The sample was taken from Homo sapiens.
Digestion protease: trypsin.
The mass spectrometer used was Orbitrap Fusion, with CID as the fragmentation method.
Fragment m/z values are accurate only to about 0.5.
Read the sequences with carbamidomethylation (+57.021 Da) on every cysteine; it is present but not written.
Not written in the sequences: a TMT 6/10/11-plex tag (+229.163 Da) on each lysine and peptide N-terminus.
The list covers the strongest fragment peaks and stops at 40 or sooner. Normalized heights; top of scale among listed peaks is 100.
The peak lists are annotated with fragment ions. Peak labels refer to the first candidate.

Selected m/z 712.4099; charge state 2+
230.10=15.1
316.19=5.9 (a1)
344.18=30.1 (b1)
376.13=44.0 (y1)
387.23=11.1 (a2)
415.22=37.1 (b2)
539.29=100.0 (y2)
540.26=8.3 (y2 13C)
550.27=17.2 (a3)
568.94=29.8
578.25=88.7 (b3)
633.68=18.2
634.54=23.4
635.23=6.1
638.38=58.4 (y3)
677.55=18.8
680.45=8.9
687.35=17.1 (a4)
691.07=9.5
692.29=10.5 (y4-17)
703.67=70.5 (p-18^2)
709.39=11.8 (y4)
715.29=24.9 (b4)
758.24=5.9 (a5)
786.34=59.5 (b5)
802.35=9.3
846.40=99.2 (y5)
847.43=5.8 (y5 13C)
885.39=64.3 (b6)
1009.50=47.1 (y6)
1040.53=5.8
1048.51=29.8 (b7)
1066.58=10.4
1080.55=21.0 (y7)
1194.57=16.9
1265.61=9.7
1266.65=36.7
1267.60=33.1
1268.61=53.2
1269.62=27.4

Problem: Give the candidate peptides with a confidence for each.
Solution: {"NAYHAVYK": "99%"}

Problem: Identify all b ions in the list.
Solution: b1, b2, b3, b4, b5, b6 and b7.

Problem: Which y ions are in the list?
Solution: y1, y2, y3, y4, y5, y6 and y7.

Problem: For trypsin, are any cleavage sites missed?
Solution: No missed cleavages.